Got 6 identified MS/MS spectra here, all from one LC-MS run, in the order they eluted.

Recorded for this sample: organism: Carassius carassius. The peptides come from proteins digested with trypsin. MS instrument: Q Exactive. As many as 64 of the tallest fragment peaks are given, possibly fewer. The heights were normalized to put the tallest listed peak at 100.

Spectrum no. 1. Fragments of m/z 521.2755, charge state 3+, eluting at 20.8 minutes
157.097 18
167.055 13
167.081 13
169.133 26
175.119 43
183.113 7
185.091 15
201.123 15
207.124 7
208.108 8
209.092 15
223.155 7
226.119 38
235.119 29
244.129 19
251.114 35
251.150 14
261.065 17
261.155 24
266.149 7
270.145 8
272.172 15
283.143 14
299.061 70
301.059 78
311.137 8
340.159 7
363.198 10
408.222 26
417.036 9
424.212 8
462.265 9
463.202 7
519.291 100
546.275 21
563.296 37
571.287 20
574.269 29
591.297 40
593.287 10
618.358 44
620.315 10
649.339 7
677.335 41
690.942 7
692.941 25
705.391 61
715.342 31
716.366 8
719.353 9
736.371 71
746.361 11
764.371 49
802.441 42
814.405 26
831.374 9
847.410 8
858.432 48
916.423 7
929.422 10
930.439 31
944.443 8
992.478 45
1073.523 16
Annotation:
175.119 → y1
363.198 → y3
462.265 → y4
519.291 → y5
618.358 → y6
705.391 → y7
802.441 → y8
226.119 → SVG-H2O internal
244.129 → SVG internal
Possible peptides:
1) RFGTPGGSPSVGVTSR, 90%
Neutral mass: 1560.805 Da | Stretches of unproven order: R1-S8, T14-S15

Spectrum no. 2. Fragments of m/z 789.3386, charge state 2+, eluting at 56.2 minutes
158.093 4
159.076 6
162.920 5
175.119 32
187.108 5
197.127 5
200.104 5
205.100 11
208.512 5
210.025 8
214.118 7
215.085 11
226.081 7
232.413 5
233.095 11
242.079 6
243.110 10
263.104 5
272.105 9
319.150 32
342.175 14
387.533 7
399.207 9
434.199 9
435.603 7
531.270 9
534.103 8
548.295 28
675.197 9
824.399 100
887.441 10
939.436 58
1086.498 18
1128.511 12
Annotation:
175.119 → y1
548.295 → y4
824.399 → y6
939.436 → y7
1086.498 → y8
233.095 → b2
158.093 → y1-NH3
531.270 → y4-NH3
215.085 → b2-H2O
272.105 → b3-H2O
205.100 → a2
159.076 → TG internal
263.104 → DF internal
Possible peptides:
1) MTGSDFDFENMKR, 99%
Neutral mass: 1576.663 Da | Stretches of unproven order: M1-T2, G3-D5, F8-E9, N10-K12

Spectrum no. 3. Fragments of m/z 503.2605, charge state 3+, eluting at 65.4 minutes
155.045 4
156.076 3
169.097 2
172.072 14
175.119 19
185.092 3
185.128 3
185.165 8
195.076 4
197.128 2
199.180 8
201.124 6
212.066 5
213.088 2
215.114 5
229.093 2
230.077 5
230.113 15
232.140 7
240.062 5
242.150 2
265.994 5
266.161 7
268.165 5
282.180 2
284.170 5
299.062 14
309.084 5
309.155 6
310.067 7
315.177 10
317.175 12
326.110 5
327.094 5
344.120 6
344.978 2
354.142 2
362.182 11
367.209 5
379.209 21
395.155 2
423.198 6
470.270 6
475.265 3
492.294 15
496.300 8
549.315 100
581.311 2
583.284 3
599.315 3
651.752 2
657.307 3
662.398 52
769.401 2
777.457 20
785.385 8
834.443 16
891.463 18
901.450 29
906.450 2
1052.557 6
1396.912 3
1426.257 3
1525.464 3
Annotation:
175.119 → y1
232.140 → y2
379.209 → b3
492.294 → b4
901.450 → b7
215.114 → y2-NH3
362.182 → b3-NH3
475.265 → b4-NH3
Possible peptides:
1) QHLLDFFDIFGR, 90%
Neutral mass: 1506.760 Da | Stretches of unproven order: Q1-L3, D5-F7, D8-F10

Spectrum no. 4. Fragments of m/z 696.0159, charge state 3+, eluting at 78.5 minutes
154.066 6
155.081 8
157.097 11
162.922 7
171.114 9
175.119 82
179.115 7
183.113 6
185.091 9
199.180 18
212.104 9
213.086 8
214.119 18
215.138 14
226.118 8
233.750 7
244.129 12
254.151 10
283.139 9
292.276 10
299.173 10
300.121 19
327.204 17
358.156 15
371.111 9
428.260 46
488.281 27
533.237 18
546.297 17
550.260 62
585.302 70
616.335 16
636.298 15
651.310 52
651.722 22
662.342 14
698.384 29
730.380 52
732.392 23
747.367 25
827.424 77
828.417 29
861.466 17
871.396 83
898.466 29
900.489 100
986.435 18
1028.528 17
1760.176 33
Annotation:
175.119 → y1
488.281 → y4
616.335 → y5
730.380 → y6
900.489 → y8
585.302 → b5
698.384 → b6
827.424 → b7
898.466 → b8
299.173 → QGL internal
Possible peptides:
1) ARDLEIEAC(+57.02)QGLNQALER, 99%
Neutral mass: 2085.026 Da | Stretches of unproven order: A1-E5, C9-Q10, G11-L12, A15-E17

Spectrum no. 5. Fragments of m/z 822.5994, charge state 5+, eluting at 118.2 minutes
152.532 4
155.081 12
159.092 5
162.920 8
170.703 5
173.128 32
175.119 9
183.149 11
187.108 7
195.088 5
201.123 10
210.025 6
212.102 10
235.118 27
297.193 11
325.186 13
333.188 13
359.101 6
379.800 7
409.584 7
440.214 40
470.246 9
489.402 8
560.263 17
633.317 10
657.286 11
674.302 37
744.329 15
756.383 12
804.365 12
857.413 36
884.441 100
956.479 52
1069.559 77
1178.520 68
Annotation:
175.119 → y1
333.188 → y3
470.246 → y4
1178.520 → y10
201.123 → b2
744.329 → b7
857.413 → b8
956.479 → b9
1069.559 → b10
173.128 → a2
155.081 → PG internal
195.088 → GH internal
212.102 → PGG internal
235.118 → PH internal
325.186 → IPGG internal
440.214 → PGGID internal
Possible peptides:
1) TVDAYGHIVIPGGIDVNTC(+57.02)LQAPHLGMTPADDFYHGTR, 90%
Neutral mass: 4107.961 Da | Stretches of unproven order: T1-V2, D3-H7, P11-T28, P29-Y34, G36-T37

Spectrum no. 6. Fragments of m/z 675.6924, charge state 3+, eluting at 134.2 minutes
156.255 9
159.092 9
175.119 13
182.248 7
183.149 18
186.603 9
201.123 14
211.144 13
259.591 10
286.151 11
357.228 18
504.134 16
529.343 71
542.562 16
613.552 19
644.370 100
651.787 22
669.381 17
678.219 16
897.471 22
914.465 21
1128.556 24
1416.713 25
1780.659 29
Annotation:
175.119 → y1
529.343 → y4
644.370 → y5
669.381 → b5
897.471 → b7
286.151 → y2-NH3
357.228 → b3-H2O
Possible peptides:
1) KFVFFLDPC(+57.02)NIDIIQR, 90%
Neutral mass: 2024.055 Da | Stretches of unproven order: K1-F5, L6-D7, P8-I11, I13-Q15